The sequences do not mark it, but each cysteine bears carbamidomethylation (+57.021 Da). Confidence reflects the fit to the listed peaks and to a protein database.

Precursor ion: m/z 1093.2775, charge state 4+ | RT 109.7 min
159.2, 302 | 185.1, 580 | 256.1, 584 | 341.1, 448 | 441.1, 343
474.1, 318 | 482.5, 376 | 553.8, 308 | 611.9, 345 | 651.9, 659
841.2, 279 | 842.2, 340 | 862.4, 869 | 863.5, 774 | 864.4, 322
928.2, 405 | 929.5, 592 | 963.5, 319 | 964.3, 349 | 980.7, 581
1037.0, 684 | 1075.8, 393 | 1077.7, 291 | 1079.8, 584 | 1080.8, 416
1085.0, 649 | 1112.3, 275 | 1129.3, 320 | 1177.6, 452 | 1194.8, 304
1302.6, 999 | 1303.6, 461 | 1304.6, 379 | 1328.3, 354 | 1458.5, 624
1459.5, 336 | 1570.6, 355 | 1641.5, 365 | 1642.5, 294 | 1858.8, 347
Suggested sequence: ALALTGNQGIEAAMDWLMEHEDDPDVDEPLETPLGHILGR via the M+1 peak
Assignment confidence: very weak
Close rivals: ALALTGN[+0.9840]QGIEAAMDWLMEHEDDPDVDEPLETPLGHILGR (very weak); ALALTGNQ[+0.9840]GIEAAMDWLMEHEDDPDVDEPLETPLGHILGR (very weak)
Neutral mass: 4369.081 Da (M+1 peak)
Annotation (top candidate): {"W immonium": 159.2, "b2": 185.1, "b3": 256.1, "y9++": 482.5, "y12++": 651.9, "y8": 862.4, "y17++": 929.5, "y9": 963.5, "y28+++": 1077.7, "y21++": 1177.6, "y12": 1302.6, "y12 13C": 1303.6}

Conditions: Source species: Homo sapiens. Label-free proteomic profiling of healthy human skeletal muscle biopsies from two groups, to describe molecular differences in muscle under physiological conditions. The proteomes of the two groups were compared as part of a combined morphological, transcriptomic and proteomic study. Experimental condition: material: skeletal muscle biopsy; clinical group: healthy (no neuromuscular disorder); extract: whole tissue protein lysate, tryptic digest. Protease used: trypsin. The peptide ions were fragmented by HCD; the mass spectrometer was Orbitrap Fusion Lumos. Fragment m/z values are accurate only to about 0.5.